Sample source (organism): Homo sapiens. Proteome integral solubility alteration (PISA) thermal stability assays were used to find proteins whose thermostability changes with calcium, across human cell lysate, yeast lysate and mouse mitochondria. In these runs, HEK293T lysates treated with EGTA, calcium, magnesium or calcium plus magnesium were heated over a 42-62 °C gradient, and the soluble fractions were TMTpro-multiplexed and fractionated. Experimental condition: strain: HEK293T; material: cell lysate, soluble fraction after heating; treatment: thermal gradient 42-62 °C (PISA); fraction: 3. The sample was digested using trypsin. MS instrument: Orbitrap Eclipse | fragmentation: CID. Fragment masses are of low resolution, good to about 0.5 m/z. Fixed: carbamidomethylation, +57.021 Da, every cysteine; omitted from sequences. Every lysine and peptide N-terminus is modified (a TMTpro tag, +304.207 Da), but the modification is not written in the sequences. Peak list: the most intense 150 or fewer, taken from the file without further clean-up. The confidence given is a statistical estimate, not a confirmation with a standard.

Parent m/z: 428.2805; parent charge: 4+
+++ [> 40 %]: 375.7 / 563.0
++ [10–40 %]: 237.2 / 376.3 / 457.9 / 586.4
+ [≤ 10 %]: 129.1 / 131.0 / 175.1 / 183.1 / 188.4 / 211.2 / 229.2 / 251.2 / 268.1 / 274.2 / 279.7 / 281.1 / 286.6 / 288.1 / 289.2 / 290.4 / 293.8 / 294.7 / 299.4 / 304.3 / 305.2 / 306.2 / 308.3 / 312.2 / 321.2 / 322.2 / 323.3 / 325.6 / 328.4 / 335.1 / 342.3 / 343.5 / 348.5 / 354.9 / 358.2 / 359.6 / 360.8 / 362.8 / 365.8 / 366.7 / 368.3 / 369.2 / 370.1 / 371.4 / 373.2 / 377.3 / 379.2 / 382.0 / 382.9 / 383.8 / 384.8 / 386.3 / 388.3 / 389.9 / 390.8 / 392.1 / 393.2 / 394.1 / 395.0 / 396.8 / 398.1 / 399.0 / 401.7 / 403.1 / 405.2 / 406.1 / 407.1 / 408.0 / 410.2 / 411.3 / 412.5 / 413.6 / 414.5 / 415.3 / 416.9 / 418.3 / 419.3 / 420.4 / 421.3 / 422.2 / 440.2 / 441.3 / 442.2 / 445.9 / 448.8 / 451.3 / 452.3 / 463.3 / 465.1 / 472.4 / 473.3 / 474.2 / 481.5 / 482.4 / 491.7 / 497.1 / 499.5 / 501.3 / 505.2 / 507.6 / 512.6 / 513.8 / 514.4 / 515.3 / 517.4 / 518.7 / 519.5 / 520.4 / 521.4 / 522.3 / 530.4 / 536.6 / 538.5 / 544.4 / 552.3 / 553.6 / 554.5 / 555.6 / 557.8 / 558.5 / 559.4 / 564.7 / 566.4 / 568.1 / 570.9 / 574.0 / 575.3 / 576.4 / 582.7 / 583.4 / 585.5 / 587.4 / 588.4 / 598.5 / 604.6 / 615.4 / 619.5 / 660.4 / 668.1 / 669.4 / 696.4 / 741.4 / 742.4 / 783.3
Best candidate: APLPLGHIKR
Estimated probability: 99%
Error: -1.9 ppm; Bond coverage: 5 of 9; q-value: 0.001
Fragment assignments:
237.2,b2++
342.3,b4++
375.7,y7+++
376.3,b1
377.3,b1 isotope
457.9,y5++
473.3,b2
474.2,b2 isotope
514.4,y6++
563.0,y7++
586.4,b3
587.4,b3 isotope